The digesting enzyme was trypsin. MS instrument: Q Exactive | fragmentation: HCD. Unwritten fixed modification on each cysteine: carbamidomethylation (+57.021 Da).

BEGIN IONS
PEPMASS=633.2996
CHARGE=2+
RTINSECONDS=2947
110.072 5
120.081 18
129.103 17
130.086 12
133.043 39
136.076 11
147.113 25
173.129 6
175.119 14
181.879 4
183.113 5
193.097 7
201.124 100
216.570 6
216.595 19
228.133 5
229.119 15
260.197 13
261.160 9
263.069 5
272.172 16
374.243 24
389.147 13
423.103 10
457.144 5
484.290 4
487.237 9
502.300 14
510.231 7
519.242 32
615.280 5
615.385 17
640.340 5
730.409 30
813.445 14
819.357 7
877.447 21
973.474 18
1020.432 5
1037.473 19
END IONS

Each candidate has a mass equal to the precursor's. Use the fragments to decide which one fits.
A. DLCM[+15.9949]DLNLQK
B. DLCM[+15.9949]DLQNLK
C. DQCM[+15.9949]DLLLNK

Which one? B, DLCM[+15.9949]DLQNLK. The number of matched b and y ions is 9 for A, 11 for B and 3 for C.

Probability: 99%
Fragment matches: y1-H2O = 129.10, y1-NH3 = 130.09, imm(C(cam)) = 133.04, y1 = 147.11, a2 = 201.12, internal-NL = 228.13, b2 = 229.12, y2 = 260.20, internal-M[+15.9949]D = 263.07, y3 = 374.24, b3 = 389.15, internal-CM[+15.9949]D = 423.10, y4-H2O = 484.29, y4 = 502.30, y8-H2O++ = 510.23, y8++ = 519.24, y5 = 615.39, y6 = 730.41, y7-CH4SO = 813.45, y7 = 877.45, y8-CH4SO = 973.47, y8 = 1037.47